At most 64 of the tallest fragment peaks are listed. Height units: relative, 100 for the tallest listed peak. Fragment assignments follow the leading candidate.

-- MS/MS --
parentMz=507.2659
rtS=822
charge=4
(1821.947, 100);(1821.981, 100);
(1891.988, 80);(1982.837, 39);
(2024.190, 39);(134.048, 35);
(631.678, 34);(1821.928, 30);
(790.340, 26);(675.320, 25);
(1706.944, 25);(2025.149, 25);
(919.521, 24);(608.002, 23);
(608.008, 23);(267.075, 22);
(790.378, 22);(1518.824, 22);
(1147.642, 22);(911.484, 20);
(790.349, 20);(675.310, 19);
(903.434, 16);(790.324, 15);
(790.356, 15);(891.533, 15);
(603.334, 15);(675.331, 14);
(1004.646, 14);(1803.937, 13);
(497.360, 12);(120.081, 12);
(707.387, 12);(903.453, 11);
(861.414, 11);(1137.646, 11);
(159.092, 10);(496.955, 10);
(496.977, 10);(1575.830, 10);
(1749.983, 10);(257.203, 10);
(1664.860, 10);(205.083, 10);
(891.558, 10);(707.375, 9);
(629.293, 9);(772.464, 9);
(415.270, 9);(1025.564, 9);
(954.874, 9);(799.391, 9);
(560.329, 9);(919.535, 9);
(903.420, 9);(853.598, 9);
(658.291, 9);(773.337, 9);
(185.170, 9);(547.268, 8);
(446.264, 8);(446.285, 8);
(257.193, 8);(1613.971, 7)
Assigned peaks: 205.083 -> y2 +AD | 497.360 -> b4 | 772.464 -> b7 +TSS | 919.535 -> b8 +F | 1147.642 -> b10 +LD | 1706.944 -> b14 | 1821.947 -> b15 +D | 911.484 -> b15^2 | 608.002 -> b15^3 | 631.678 -> b16^3 +A | 1803.937 -> b15-H2O | 547.268 -> internal DQRF | 120.081 -> F immonium
Putative IDs: {"LVRKTSSFLDQRFQDAD": "probable, 90%"}
Modified residues: none
Chemical formula: C88H140N26O29
Mass error: +3.2 ppm
Explained intensity: 24%
Bond coverage: 7 of 16
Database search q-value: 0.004
Protein: Endothelin-converting enzyme 1 (ECE1, P42892)
Location: 398-414
Neutral mass: 2025.034 Da
Stretches of unproven order: L1-K4, T5-S7, L9-D10, Q11-Q14

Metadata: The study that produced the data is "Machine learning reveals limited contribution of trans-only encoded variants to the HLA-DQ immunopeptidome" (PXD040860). The material is from Homo sapiens. Recorded for this sample: run type: fraction series; material: HLA-homozygous B lymphoblastoid cells; medium: RPMI with 15% fetal bovine serum and sodium pyruvate; extract: HLA-DQ-bound peptides (SPVL3 antibody affinity eluate); fraction: RP-HPLC fraction 20. The analysis was done without digesting the sample with a protease. Analysis was carried out on TripleTOF 5600.